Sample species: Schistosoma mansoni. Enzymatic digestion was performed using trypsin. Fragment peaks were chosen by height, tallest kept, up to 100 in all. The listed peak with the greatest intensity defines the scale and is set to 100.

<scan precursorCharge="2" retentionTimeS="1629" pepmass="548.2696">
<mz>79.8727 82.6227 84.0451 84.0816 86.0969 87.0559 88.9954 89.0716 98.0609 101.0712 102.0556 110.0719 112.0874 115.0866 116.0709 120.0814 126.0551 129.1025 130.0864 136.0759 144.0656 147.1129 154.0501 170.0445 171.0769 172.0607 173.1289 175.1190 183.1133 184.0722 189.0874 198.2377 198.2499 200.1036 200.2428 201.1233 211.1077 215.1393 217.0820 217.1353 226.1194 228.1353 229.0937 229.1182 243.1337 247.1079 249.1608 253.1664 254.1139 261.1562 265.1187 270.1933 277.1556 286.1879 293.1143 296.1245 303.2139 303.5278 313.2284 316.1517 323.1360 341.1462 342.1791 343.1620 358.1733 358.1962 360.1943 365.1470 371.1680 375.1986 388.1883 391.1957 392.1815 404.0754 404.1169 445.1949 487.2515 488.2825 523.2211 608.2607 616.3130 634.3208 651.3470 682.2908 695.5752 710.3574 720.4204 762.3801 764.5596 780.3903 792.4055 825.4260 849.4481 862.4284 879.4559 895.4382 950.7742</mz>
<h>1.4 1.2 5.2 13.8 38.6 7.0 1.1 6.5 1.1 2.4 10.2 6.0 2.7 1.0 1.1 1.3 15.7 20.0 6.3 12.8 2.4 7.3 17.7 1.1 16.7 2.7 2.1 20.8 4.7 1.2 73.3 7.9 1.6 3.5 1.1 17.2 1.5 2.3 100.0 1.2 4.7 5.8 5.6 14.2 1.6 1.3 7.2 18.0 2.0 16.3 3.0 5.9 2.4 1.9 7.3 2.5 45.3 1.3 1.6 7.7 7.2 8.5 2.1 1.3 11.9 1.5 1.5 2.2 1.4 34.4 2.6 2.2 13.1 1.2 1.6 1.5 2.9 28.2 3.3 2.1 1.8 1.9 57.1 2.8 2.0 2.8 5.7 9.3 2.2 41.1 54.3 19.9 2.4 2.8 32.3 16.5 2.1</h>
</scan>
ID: SEVEYINNK
Confidence: 99%
Mass error: +0.2 ppm; Matched intensity: 63%; Bonds covered: 7 of 8; Protein's organism: Schistosoma mansoni
Annotated peaks: b2 = 217.0820; a2 = 189.0874; y5 = 651.3470; y6 = 780.3903; imm. L/I = 86.0969; y3 = 375.1986; y7 = 879.4559; y4 = 488.2825; y1-H2O = 129.1025; internal EV-CO = 201.1233; y2 = 261.1562; internal EV = 229.1182; imm. K-NH3 = 84.0816; internal VEY = 392.1815; imm. Y = 136.0759; y3-NH3 = 358.1733; imm. E = 102.0556; y6-H2O = 762.3801; b3 = 316.1517; y1 = 147.1129; internal EY = 293.1143; internal YI-CO = 249.1608; imm. N = 87.0559; y1-NH3 = 130.0864; internal IN = 228.1353; internal NN = 229.0937; imm. E-H2O = 84.0451; internal EY-CO = 265.1187; y7-NH3 = 862.4284; internal YI = 277.1556; internal YIN = 391.1957; b5 = 608.2607; internal INN = 342.1791; y5-NH3 = 634.3208; b4 = 445.1949; internal EV-H2O = 211.1077